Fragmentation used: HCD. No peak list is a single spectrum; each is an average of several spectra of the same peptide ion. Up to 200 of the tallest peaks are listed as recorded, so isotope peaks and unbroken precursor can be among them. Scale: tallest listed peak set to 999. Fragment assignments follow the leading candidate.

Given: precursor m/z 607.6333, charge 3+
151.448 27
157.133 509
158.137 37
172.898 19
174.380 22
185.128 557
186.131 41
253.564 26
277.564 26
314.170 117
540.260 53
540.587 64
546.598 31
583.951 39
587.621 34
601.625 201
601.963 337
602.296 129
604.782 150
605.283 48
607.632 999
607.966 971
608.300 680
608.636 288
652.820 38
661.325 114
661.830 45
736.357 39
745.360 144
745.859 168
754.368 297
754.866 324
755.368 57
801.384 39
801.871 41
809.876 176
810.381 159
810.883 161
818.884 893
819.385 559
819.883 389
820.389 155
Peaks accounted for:
y9++	604.782
y10++	661.325
y11++	754.368
y12++	818.884
y13+++	583.951
b2	185.128
b3	314.170
y11-H2O++	745.360
y11-NH3++	745.859
y12-H2O++	809.876
a2	157.133
precursor-H2O+++	601.625
precursor-NH3+++	601.963
precursor+++	607.632
a2 13C	158.137
b2 13C	186.131
precursor-NH3+++ 13C	602.296
y9++ 13C	605.283
precursor+++ 13C	607.966
precursor+++ 13C2	608.300
precursor+++ 13C3	608.636
y10++ 13C	661.830
y11++ 13C	754.866
y11++ 13C2	755.368
y12-H2O++ 13C	810.381
y12-H2O++ 13C2	810.883
y12++ 13C	819.385
y12++ 13C2	819.883
y12++ 13C3	820.389
Ranked matches:
1. ALEWLADIW[+15.9949]WDDKK[+15.9949]	about even, 40%
2. ALEWLADIWW[+15.9949]DDKK[+15.9949]	about even, 40%
3. ALEW[+15.9949]LADIWWDDKK[+15.9949]	less likely, 5%